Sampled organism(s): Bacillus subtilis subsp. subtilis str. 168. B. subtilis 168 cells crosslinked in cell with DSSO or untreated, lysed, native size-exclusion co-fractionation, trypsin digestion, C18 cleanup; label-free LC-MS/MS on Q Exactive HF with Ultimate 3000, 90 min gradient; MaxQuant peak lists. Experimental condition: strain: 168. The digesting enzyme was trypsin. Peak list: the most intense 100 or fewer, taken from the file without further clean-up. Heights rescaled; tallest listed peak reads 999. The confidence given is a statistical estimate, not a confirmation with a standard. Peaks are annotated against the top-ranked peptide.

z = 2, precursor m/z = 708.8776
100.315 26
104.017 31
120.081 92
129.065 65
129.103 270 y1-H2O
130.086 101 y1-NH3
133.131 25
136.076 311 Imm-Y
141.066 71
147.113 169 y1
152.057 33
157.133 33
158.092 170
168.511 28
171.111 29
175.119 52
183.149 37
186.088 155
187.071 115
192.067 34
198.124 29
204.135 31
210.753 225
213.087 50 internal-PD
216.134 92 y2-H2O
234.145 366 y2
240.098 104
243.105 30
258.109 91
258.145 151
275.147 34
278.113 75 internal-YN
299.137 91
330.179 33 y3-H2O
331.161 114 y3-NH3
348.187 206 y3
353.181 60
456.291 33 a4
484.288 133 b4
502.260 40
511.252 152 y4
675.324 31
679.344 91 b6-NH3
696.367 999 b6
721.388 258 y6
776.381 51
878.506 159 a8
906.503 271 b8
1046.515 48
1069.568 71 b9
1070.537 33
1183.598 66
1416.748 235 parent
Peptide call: RDVLPDPIYNSK
Match confidence: almost certain, 99%
Next best: n/a
Formula: C63H101N17O20
Calculated mass: 1415.7409 Da
Precursor error: -0.2 ppm
Bonds covered: 6 of 11
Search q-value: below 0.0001
Protein: Small ribosomal subunit protein uS7 (rpsG, P21469)
Species: Bacillus subtilis
Neutral mass: 1415.741 Da